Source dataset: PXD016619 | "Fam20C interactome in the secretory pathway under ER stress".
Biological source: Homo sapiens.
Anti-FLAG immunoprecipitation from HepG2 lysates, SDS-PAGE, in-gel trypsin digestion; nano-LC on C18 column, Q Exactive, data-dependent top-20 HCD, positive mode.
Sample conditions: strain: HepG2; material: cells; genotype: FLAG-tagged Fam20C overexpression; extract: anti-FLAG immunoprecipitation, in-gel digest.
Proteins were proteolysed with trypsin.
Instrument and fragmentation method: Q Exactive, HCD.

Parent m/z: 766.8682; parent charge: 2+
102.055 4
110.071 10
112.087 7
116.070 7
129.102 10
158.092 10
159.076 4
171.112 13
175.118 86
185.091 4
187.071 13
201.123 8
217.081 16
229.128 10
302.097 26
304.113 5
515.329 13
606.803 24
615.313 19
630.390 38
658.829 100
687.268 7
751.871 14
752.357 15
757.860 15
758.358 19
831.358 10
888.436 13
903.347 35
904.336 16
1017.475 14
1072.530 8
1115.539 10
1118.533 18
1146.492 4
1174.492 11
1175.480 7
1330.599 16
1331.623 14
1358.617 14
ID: SESPPGPGGDASLLAR plus a sodium ion in place of a proton (+21.982 Da), site not determined
How sure: 0.40
Peaks accounted for: Imm-E (102.055), Imm-R-17 (112.087), y1-17 (158.092), AS internal (159.076), y1 (175.118), SP internal (185.091), SL internal (201.123), b2 (217.081), y2-17 (229.128), b3 (304.113), y13-17^2+ (606.803), y13^2+ (615.313), y6 (630.390), y14^2+ (658.829), parent-18^2+ (757.860), parent-17^2+ (758.358), b10 (903.347), y12-17 (1115.539), a13 (1146.492), b13 (1174.492), b15 (1358.617)